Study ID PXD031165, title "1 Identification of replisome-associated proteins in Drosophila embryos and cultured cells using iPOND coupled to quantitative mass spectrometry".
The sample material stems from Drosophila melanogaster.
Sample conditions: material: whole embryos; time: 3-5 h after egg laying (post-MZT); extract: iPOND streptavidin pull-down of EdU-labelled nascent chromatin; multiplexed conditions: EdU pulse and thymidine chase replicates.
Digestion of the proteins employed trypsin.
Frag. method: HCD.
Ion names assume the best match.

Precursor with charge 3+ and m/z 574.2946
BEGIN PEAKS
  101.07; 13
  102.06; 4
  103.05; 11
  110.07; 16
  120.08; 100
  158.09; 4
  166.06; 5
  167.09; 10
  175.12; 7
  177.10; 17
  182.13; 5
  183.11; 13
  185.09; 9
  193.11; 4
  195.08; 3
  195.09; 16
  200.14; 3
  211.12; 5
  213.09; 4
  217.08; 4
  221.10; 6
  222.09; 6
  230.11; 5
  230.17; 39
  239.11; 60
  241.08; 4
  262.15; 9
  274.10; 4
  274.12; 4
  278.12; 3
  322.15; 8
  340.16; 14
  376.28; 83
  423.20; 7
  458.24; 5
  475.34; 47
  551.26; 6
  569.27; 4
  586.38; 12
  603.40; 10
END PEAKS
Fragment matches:
376.28,y1
475.34,y2
603.40,y3
239.11,b2
340.16,b3
569.27,b5
586.38,y3-NH3
221.10,b2-H2O
322.15,b3-H2O
423.20,b4-H2O
551.26,b5-H2O
211.12,a2
217.08,internal TD
230.11,internal TQ
274.10,internal TDG
101.07,Imm-Q
102.06,Imm-E
110.07,Imm-H
120.08,Imm-F
230.17,tag ion
Peptide: THTTQETDGFQVK(+229.16) [very high, 99%]
Modified residues: a TMT 6/10/11-plex tag on K13
Share of listed intensity explained: 76%
Backbone bonds with an ion: 6 of 12
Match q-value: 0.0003
From protein: Brahma-associated protein of 60 kDa (Bap60, Q9VYG2)
Residues: 262-274
Protein's organism: Drosophila melanogaster
Residues whose order the peaks leave open: T1-H2, T4-Q5, E6-F10